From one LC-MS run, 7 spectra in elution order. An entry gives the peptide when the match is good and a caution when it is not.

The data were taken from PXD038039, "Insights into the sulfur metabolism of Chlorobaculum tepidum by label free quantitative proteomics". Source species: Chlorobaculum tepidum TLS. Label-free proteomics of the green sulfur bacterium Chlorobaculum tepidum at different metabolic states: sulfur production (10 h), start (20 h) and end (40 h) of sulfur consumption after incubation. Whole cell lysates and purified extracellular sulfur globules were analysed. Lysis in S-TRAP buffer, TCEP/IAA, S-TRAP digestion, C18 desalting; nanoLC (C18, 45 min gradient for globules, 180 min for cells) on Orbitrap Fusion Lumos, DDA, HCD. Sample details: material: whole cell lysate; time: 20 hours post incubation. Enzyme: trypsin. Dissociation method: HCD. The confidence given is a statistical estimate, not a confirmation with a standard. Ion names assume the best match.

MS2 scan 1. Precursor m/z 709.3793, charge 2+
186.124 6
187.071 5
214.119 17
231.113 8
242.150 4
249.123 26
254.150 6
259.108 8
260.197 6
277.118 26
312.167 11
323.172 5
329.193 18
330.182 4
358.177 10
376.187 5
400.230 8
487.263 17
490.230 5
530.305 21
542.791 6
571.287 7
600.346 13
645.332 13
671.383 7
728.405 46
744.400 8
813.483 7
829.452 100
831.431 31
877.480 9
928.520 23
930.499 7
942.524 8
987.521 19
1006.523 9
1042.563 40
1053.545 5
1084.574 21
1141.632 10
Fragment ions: 329.19 = y3 +PGR; 400.23 = y4 +A; 487.26 = y5 +S; 600.35 = y6 +L; 671.38 = y7 +A; 728.41 = y8 +G; 829.45 = y9 +T; 928.52 = y10 +V; 1042.56 = y11 +N; 1141.63 = y12 +V; 277.12 = b2 +EF; 376.19 = b3 +V; 490.23 = b4 +N; 312.17 = y3-NH3; 259.11 = b2-H2O; 358.18 = b3-H2O; 571.29 = b5-H2O; 249.12 = a2; 186.12 = internal-VN-CO; 214.12 = internal-VN; 242.15 = internal-GAL
Peptide: EFVNVTGALSAPGR (high)
Precursor error: +5.6 ppm

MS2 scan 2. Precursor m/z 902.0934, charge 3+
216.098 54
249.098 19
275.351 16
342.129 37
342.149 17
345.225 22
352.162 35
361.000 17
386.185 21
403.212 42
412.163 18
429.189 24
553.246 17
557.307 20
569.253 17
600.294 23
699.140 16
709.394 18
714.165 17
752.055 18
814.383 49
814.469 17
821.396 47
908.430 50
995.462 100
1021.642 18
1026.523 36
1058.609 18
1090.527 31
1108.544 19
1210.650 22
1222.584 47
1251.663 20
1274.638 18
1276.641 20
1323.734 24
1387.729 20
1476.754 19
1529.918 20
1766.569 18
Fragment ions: 403.21 = y3 +PMR; 821.40 = y7; 908.43 = y8 +S; 995.46 = y9 +S; 1108.54 = y10 +L; 1222.58 = y11 +N; 429.19 = b3 +QHY; 814.38 = b7; 386.19 = y3-NH3; 1090.53 = y10-H2O; 249.10 = b2-NH3; 412.16 = b3-NH3; 569.25 = b10-H2O^2+; 342.13 = internal-PED
Peptide: QHYINASPEDVEVNLSSPTGYPMR (high)
Precursor error: -0.6 ppm

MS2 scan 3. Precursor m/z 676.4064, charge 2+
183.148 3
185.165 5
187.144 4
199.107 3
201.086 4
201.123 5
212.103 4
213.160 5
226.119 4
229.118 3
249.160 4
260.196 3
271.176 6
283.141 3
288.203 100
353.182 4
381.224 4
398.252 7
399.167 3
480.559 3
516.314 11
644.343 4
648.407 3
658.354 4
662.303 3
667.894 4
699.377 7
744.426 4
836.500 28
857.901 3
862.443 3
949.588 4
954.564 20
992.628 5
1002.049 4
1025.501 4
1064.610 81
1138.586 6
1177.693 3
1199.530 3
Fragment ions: 288.20 = y2 +LR; 516.31 = y4 +LD; 744.43 = y6 +LD; 954.56 = y8 +PI; 398.25 = b4; 836.50 = b8; 949.59 = b9 +L; 1064.61 = b10 +D; 1177.69 = b11 +L; 271.18 = y2-NH3; 381.22 = b4-NH3; 667.89 = precursor-NH3^2+; 201.12 = internal-LD-CO; 229.12 = internal-LD
Peptide: LGARPILDLDLR (very high)
Precursor error: -0.1 ppm

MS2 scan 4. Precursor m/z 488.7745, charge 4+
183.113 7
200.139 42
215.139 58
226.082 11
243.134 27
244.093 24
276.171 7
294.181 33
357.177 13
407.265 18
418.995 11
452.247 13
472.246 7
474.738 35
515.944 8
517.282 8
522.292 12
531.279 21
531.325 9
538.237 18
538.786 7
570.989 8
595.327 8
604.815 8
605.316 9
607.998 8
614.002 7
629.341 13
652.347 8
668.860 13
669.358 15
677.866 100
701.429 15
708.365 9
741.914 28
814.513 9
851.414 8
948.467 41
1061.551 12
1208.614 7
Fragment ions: 294.18 = y2 +FK; 407.27 = y3 +L; 522.29 = y4 +D; 629.34 = y10^2+; 677.87 = y11^2+ +P; 452.25 = y11^3+; 741.91 = y12^2+ +K; 243.13 = b2 +LE; 357.18 = b3 +N; 515.94 = b13^3+; 276.17 = y2-H2O; 668.86 = y11-H2O^2+; 669.36 = y11-NH3^2+; 215.14 = a2; 226.08 = internal-EN-H2O; 244.09 = internal-EN
Peptide: LENIKPPRPFTHDLFK (very high)
Precursor error: +0.5 ppm

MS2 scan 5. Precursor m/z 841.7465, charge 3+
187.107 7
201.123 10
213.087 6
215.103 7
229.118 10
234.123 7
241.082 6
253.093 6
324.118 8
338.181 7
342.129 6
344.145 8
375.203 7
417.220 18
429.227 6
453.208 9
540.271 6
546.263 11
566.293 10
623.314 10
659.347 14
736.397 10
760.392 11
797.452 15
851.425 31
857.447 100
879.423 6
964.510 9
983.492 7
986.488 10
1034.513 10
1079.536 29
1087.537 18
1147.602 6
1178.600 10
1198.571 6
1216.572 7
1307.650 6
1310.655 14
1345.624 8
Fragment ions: 417.22 = y4; 546.26 = y5 +E; 659.35 = y6 +L; 760.39 = y7 +T; 857.45 = y8 +P; 429.23 = y8^2+; 986.49 = y9 +E; 1087.54 = y10 +T; 1216.57 = y11 +E; 1345.62 = y12 +E; 201.12 = b2 +SL; 338.18 = b3 +H; 453.21 = b4 +D; 566.29 = b5 +L; 623.31 = b6 +G; 736.40 = b7 +L; 851.43 = b8 +D; 964.51 = b9 +I; 1079.54 = b10 +D; 540.27 = b10^2+; 1178.60 = b11 +V; 1307.65 = b12 +E; 1198.57 = y11-H2O; 187.11 = internal-DV-CO; 215.10 = internal-DV; 229.12 = internal-DL; 253.09 = internal-HD; 344.15 = internal-DID
Peptide: SLHDLGLDIDVEETEPTLEGNAR (very high)
Precursor error: +1.6 ppm

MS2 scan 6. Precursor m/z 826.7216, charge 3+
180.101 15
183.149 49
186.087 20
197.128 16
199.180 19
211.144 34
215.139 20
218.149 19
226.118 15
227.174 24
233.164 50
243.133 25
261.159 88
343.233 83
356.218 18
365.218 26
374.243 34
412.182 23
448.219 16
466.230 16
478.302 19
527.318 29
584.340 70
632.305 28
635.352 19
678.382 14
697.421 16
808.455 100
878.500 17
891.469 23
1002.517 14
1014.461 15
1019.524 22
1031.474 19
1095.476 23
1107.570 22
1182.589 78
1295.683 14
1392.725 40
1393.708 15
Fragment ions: 218.15 = y2 +AK; 365.22 = y3 +F; 478.30 = y4 +L; 678.38 = y6 +EA; 878.50 = y8 +SL; 1107.57 = y10 +ND; 632.31 = b5; 1095.48 = b9; 1031.47 = b9-CH4SO
Peptide: KM[+15.9949]QEVYDANFENDSLEALFAK (high)
Precursor error: +0.4 ppm

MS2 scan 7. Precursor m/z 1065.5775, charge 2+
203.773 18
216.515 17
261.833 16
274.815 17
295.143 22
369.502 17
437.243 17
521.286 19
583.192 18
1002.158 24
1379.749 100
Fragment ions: 1379.75 = y12; 295.14 = b2 +FF
Peptide: FFLETLPLPIELLENADR (low)